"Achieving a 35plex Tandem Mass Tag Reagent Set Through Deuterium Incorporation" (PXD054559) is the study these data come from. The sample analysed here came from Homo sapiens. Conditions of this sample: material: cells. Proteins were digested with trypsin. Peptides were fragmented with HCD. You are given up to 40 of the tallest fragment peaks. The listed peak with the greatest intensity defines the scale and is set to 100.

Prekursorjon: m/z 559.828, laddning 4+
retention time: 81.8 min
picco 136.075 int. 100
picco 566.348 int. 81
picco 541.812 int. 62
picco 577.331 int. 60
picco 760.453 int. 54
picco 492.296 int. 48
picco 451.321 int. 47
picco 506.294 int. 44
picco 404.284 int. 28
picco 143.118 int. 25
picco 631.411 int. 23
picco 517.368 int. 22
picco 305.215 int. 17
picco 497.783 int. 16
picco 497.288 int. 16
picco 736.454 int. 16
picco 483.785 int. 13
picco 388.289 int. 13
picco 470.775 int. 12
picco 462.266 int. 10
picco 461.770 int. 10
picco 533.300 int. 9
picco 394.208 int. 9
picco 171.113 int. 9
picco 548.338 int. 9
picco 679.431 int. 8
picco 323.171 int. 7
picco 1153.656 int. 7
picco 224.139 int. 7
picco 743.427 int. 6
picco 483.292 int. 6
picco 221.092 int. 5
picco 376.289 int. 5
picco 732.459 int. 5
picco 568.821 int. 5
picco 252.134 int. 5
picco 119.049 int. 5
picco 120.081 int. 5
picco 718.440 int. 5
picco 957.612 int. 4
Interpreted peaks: imm Y 136.075 | internal GL-CO 143.118 | internal GL 171.113 | internal YG 221.092 | internal PT(-18.01)A 252.134 | intact tag 305.215 | internal PT(-18.01)AA 323.171 | a1 376.289 | internal PT(-18.01)AAA 394.208 | b1 404.284 | y1 451.321 | b2 517.368 | y2-H2O 548.338 | y2 566.348 | b3 631.411 | y3 679.431 | y4-H2O 718.440 | a4 732.459 | y4 736.454 | b4-NH3 743.427 | b4 760.453 | b9 1153.656
Proposed peptide: (+304.21)-VINEPT(-18.01)AAALAYGLDK(+304.21)
Confidence in the match: good, 85%
Alternative assignments: another sequence or form - speculative, 15%
Modifications: a TMTpro tag on the N-terminus, dehydration on T6 and a TMTpro tag on K16
Theoretical neutral mass: 2235.2760 Da
Bonds covered: 9 of 15
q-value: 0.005
Protein: Stress-70 protein, mitochondrial (HSPA9, P38646)
Organism: Homo sapiens
Neutral mass: 2235.283 Da
Order not shown by the fragments: P5-A9, L10-Y12